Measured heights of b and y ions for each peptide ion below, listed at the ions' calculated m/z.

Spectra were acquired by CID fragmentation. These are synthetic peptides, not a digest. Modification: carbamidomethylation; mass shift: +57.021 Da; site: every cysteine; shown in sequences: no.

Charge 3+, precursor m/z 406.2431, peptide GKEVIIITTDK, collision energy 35
131.574	1	y2(2+)
147.113	3	y1
158.087	1	b3(2+)
182.097	1	y3(2+)
186.124	7	b2
207.621	1	b4(2+)
232.621	11	y4(2+)
262.140	2	y2
264.163	17	b5(2+)
289.163	53	y5(2+)
315.166	1	b3
320.705	66	b6(2+)
345.705	46	y6(2+)
363.187	59	y3
377.247	100	b7(2+)
414.235	11	b4
427.771	26	b8(2+)
451.781	4	y8(2+)
464.235	100	y4
478.295	7	b9(2+)
516.303	53	y9(2+)
527.319	60	b5
535.808	5	b10(2+)
577.319	78	y5
580.350	4	y10(2+)
640.403	55	b6
690.403	18	y6
753.487	5	b7
803.487	1	y7
902.556	1	y8

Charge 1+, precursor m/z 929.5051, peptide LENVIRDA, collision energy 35
357.177	10	b3
361.183	2	y3
456.245	11	b4
474.267	3	y4
569.329	6	b5
573.336	4	y5
687.378	100	y6
725.430	28	b6
816.421	1	y7
840.457	60	b7

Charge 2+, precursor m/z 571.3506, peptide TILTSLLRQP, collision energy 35
215.139	13	b2
244.129	17	y2
328.223	9	b3
357.219	1	y6(2+)
400.230	45	y3
429.271	7	b4
449.790	4	b8(2+)
464.285	17	y8(2+)
513.314	100	y4
513.819	100	b9(2+)
516.303	4	b5
520.827	2	y9(2+)
626.398	14	y5
629.387	29	b6
713.430	17	y6
742.471	23	b7
814.478	19	y7
898.572	79	b8
927.562	20	y8
1026.631	69	b9

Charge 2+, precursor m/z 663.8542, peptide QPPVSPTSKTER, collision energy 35
226.119	4	b2
304.162	1	y2
323.171	1	b3
361.196	1	y6(2+)
405.209	7	y3
422.240	2	b4
453.238	9	y8(2+)
509.272	2	b5
512.277	1	b10(2+)
533.304	3	y4
551.299	100	y10(2+)
576.798	4	b11(2+)
599.825	16	y11(2+)
606.325	8	b6
620.336	24	y5
707.372	2	b7
721.384	2	y6
794.404	1	b8
818.437	32	y7
905.469	8	y8
922.499	2	b9
1004.537	2	y9
1023.547	1	b10
1101.590	36	y10
1152.589	4	b11
1198.643	1	y11

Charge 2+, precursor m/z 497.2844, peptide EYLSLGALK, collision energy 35
147.113	2	y1
251.173	1	y5(2+)
260.197	12	y2
293.113	3	b2
294.689	1	y6(2+)
331.234	5	y3
351.231	15	y7(2+)
388.255	100	y4
406.197	2	b3
432.763	1	y8(2+)
501.340	12	y5
588.372	90	y6
606.313	1	b5
663.335	1	b6
701.456	18	y7
734.372	1	b7
847.456	1	b8
864.519	1	y8